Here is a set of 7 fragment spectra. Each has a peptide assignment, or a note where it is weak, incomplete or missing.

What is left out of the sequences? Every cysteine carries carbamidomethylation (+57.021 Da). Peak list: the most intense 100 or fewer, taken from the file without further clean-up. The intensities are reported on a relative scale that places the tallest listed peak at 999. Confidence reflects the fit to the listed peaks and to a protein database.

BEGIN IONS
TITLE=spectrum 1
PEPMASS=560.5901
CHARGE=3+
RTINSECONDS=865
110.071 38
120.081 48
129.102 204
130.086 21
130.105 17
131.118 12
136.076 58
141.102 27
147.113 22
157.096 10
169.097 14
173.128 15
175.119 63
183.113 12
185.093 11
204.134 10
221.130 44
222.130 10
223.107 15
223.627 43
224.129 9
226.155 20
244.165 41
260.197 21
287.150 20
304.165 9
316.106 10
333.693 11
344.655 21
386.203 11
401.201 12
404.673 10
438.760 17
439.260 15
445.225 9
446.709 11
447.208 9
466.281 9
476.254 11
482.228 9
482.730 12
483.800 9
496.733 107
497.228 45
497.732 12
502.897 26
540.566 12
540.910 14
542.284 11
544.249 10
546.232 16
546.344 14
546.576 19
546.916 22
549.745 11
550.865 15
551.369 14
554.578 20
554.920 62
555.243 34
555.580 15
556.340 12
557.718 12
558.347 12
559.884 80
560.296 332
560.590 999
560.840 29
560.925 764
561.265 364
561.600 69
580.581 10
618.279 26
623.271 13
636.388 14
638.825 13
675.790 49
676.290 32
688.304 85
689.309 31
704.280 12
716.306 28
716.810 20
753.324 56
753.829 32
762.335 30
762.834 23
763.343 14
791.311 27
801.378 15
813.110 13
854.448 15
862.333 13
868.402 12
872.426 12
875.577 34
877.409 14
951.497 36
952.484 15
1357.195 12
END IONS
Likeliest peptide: [Delta:H(2)C(2)]-FRDQDLASCDRDR
Certainty: 0.50
Fragment ions: immonium F (120.081); y1 (175.119); y3++ (223.627); y3++ M+1 (224.129); b5++ (344.655); b6++ (401.201); y6++ (404.673); b3 (445.225); y8++ (496.733); y12+++ (502.897); y4-NH3 (544.249); precursor-H2O+++ (554.578); precursor-NH3+++ (554.920); precursor+++ (560.590); precursor+++ M+1 (560.925); precursor+++ M+2 (561.265); precursor+++ M+3 (561.600); y10++ (618.279); y11++ (675.790); y11++ M+1 (676.290); b5 (688.304); b5 M+1 (689.309); y5-NH3 (704.280); b12++ (753.324); b12++ M+1 (753.829); y6-NH3 (791.311); b6 (801.378); b7 (872.426)

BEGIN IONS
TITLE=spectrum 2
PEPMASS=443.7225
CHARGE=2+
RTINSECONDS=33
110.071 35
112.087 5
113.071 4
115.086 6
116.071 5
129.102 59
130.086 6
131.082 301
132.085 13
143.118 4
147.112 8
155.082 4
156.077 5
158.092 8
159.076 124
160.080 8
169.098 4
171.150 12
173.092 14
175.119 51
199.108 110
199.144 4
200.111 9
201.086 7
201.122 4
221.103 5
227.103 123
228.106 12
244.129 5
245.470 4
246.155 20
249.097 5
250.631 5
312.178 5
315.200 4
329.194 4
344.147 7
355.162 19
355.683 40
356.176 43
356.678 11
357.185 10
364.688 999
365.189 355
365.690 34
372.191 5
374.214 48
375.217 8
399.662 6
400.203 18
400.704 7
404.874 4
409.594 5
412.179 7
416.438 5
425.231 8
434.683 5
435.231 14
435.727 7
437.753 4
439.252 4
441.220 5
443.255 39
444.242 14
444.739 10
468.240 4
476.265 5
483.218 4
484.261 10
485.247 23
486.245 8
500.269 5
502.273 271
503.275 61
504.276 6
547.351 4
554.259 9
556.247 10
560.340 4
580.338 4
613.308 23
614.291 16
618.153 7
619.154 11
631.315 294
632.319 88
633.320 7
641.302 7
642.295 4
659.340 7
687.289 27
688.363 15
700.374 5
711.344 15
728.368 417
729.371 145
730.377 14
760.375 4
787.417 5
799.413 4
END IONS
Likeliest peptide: SAPEQQAR
Certainty: 0.99
Fragment ions: immonium R-NH3 (112.087); a2 (131.082); a2 M+1 (132.085); y1-NH3 (158.092); b2 (159.076); b2 M+1 (160.080); internal-AP (169.098); y1 (175.119); internal-PE-CO (199.108); internal-PE-CO M+1 (200.111); internal-PE (227.103); internal-PE M+1 (228.106); y2 (246.155); internal-PEQ (355.162); y6-H2O++ (355.683); y6-NH3++ (356.176); y6-NH3++ M+1 (356.678); y3-NH3 (357.185); y6++ (364.688); y6++ M+1 (365.189); y6++ M+2 (365.690); y3 (374.214); y3 M+1 (375.217); y7++ (400.203); y7++ M+1 (400.704); internal-PEQQ (483.218); y4-H2O (484.261); y4-NH3 (485.247); y4 (502.273); y4 M+1 (503.275); y4 M+2 (504.276); internal-PEQQA (554.259); y5-H2O (613.308); y5-NH3 (614.291); y5 (631.315); y5 M+1 (632.319); y5 M+2 (633.320); y6-NH3 (711.344); y6 (728.368); y6 M+1 (729.371); y6 M+2 (730.377); y7 (799.413)

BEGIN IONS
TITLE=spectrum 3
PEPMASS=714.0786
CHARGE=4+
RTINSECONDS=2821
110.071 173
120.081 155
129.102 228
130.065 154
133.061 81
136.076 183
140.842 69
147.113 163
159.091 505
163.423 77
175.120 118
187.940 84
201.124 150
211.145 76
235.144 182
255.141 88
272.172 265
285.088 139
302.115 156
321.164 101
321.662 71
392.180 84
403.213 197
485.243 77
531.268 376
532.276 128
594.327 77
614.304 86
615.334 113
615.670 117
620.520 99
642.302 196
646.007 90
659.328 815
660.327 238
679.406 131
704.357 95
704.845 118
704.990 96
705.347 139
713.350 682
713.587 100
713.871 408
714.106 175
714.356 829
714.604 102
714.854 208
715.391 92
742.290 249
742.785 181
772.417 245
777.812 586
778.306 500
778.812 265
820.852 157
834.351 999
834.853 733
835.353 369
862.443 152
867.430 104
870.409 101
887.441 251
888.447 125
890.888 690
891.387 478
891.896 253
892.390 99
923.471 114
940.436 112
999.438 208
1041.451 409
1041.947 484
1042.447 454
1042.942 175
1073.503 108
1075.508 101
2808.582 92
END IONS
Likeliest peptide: SSCHICTAADDHQALIWDIQQMPR
Certainty: 0.90
Fragment ions: immonium H (110.071); immonium W (159.091); y1 (175.120); y2-NH3 (255.141); y2 (272.172); internal-WD (302.115); y3 (403.213); y4 (531.268); y4 M+1 (532.276); y5-NH3 (642.302); y5 (659.328); y5 M+1 (660.327); b13++ (742.290); y6 (772.417); b14++ (777.812); b15++ (834.351); b15++ M+1 (834.853); b15++ M+2 (835.353); y14-NH3++ (867.430); y7-NH3 (870.409); y7 (887.441); y7 M+1 (888.447); b16++ (890.888); b16++ M+1 (891.387); b16++ M+2 (891.896); b16++ M+3 (892.390); b18++ (1041.451); b18++ M+1 (1041.947); b18++ M+2 (1042.447); b18++ M+3 (1042.942); y8 (1073.503)

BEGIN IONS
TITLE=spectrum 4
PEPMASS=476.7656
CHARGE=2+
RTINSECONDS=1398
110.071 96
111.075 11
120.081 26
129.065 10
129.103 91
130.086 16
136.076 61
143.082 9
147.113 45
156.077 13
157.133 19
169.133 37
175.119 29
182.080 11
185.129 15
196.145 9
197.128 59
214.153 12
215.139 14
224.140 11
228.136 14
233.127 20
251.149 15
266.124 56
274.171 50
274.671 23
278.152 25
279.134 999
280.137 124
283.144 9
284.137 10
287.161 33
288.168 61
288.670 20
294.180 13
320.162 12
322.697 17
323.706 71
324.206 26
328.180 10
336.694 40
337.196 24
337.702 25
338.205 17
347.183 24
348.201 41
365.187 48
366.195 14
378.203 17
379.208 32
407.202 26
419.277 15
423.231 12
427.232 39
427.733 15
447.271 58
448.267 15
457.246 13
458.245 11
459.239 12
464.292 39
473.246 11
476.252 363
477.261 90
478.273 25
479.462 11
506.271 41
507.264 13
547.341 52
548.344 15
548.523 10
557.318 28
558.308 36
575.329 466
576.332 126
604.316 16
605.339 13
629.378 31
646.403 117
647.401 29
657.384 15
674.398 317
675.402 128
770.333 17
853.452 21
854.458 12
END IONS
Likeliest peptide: VPLHQVPY
Certainty: 0.98
Fragment ions: immonium H (110.071); immonium H M+1 (111.075); immonium Y (136.076); a2 (169.133); y1 (182.080); b2 (197.128); b4++ (224.140); internal-QV (228.136); internal-LH (251.149); internal-HQ (266.124); y2 (279.134); y2 M+1 (280.137); b5++ (288.168); b5++ M+1 (288.670); b6++ (337.702); b6++ M+1 (338.205); internal-PLH (348.201); y3 (378.203); internal-LHQ (379.208); a4 (419.277); y7++ (427.232); y7++ M+1 (427.733); b4 (447.271); internal-LHQV (478.273); b5-H2O (557.318); b5-NH3 (558.308); b5 (575.329); b5 M+1 (576.332); a6 (646.403); a6 M+1 (647.401); b6 (674.398); b6 M+1 (675.402); y7 (853.452); y7 M+1 (854.458)

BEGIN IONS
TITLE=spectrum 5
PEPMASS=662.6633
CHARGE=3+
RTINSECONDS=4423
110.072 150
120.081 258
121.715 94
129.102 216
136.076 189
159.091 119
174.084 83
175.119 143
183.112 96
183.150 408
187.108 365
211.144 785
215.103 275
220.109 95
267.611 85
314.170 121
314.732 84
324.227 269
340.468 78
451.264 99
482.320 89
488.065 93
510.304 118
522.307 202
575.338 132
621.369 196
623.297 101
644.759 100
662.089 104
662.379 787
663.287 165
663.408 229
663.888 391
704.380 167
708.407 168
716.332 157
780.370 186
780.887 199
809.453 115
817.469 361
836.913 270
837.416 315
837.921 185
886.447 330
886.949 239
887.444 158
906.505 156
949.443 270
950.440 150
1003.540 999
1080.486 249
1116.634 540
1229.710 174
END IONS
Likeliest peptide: DVVLQWGEMPTSVAYIR and a sodium ion in place of a proton (+21.982 Da), position not fixed by the fragments
Certainty: 0.90
Fragment ions: immonium Y (136.076); immonium W (159.091); y1 (175.119); a2 (187.108); b2 (215.103); b3 (314.170); y3 (451.264); y4 (522.307); y5 (621.369); y11++ (623.297); y6 (708.407); y12++ (716.332); y13++ (780.370); y7 (809.453); y14++ (836.913); y14++ M+1 (837.416); y14++ M+2 (837.921); y15++ (886.447); y15++ M+1 (886.949); y15++ M+2 (887.444); y8 (906.505); b8 (949.443); b8 M+1 (950.440); b9 (1080.486)

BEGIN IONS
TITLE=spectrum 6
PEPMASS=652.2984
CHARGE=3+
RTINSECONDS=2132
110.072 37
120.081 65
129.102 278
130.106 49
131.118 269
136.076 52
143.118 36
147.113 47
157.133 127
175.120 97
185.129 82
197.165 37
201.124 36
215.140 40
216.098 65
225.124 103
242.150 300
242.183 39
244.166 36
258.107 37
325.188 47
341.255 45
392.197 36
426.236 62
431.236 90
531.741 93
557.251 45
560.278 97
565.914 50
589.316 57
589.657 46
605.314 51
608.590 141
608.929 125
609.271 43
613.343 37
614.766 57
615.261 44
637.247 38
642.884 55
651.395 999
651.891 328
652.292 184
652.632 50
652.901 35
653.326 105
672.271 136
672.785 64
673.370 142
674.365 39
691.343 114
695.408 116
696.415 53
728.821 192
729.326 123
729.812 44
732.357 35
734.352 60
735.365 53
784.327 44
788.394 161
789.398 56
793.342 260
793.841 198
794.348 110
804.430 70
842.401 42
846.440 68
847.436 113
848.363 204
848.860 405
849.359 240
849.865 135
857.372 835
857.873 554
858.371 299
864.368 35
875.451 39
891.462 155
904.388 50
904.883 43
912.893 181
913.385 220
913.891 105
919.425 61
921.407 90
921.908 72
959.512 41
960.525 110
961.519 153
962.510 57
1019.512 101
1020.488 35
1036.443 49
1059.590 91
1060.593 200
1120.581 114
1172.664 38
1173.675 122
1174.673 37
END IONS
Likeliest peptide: LQQELDDATMDLEQQR with a sodium ion in place of a proton (+21.982 Da) (unlocalised)
Certainty: 0.90
Fragment ions: y1 (175.120); b2-NH3 (225.124); b2 (242.150); internal-QE (258.107); y3 (431.236); y4 (560.278); y10++ (614.766); y11++ (672.271); y5 (673.370); y12++ (728.821); y12++ M+1 (729.326); y13-H2O++ (784.327); y6 (788.394); y6 M+1 (789.398); y13++ (793.342); y13++ M+1 (793.841); y13++ M+2 (794.348); y14-H2O++ (848.363); y14-NH3++ (848.860); y14-NH3++ M+1 (849.359); y14-NH3++ M+2 (849.865); y14++ (857.372); y14++ M+1 (857.873); y14++ M+2 (858.371); b7 (864.368); y15-NH3++ (912.893); y7 (919.425); y15++ (921.407); y15++ M+1 (921.908); y8 (1020.488); b9 (1036.443)

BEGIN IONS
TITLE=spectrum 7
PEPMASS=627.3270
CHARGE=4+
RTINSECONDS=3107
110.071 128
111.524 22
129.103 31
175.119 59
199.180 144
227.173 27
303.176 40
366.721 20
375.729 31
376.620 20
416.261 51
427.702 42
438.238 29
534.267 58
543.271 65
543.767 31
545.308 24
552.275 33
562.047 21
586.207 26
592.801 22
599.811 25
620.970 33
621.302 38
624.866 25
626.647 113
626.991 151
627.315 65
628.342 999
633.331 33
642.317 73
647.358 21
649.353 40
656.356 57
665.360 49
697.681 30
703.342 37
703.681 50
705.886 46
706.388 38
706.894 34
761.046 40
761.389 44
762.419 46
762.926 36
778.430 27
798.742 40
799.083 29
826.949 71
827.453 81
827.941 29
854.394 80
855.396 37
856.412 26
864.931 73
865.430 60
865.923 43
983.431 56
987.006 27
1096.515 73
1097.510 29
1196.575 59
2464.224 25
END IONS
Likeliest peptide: LLTAHELPLDAHVLEPDED[Dehydrated]LQR
Certainty: 0.50
Could also be: LLTAHELPLDAHVLEPDE[Dehydrated]DLQR - 0.35; LLTAHELPLDAHVLEPD[Dehydrated]EDLQR - 0.05
Fragment ions, taking the likeliest candidate: immonium H (110.071); y1 (175.119); a2 (199.180); b2 (227.173); y2 (303.176); y3 (416.261); y7++ (427.702); internal-PLDAH (534.267); internal-PLDAHV (633.331); y5 (642.317); b6-H2O (647.358); b12++ (656.356); b6 (665.360); b19+++ (697.681); y18+++ (703.342); y18+++ M+1 (703.681); b13++ (705.886); b13++ M+1 (706.388); b13++ M+2 (706.894); b14++ (762.419); b14++ M+1 (762.926); b7 (778.430); b15++ (826.949); b15++ M+1 (827.453); y7 (854.394); y7 M+1 (855.396); y15-NH3++ (856.412); y15++ (864.931); y15++ M+1 (865.430); y8 (983.431); y9 (1096.515); y9 M+1 (1097.510)

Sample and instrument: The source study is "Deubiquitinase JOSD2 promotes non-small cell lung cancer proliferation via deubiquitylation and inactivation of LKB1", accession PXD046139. Taxon: Homo sapiens. For digestion, trypsin was used. Acquisition: HCD on Q Exactive Plus.